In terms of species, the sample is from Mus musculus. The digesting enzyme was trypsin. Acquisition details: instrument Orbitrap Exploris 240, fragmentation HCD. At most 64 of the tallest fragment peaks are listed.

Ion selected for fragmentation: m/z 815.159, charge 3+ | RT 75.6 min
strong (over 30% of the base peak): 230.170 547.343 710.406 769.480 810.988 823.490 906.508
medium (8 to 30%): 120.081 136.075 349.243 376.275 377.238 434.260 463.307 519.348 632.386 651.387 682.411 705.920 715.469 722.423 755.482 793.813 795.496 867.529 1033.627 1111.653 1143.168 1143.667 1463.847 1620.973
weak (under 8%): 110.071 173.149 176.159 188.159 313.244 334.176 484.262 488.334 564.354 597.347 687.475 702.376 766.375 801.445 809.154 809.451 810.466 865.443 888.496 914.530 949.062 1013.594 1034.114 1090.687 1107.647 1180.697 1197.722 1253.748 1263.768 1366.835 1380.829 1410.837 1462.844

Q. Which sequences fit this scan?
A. (tmt)-FGLYLPLFK(tmt)PSASTSK(tmt) - confident

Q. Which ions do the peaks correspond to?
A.
mz,ion
120.081,imm(F)
136.075,imm(Y)
230.170,tag ion
334.176,internal GLY
349.243,a1
376.275,y1
377.238,b1
434.260,b2
463.307,y2
519.348,a3
547.343,b3
564.354,y3
632.386,y8 2+
651.387,y4
682.411,a4
705.920,y9 2+
710.406,b4
715.469,internal PLFK(tmt)
722.423,y5
769.480,b9 2+
795.496,a5
809.154,precursor-H2O 3+
809.451,y6
810.988,y11 2+
823.490,b5
867.529,y12 2+
888.496,y7-H2O
906.508,y7
949.062,y13 2+
1033.627,b7
1034.114,y15 2+
1180.697,b8
1263.768,y8
1410.837,y9
1620.973,y11
Probably co-isolated: (tmt)-GM(ox)GGAFVLVLYDEIK(tmt)K(tmt) (3+, m/z 815.15): b6 766.375, b7 865.443, y5 1090.687, y6 1253.748, y7 1366.835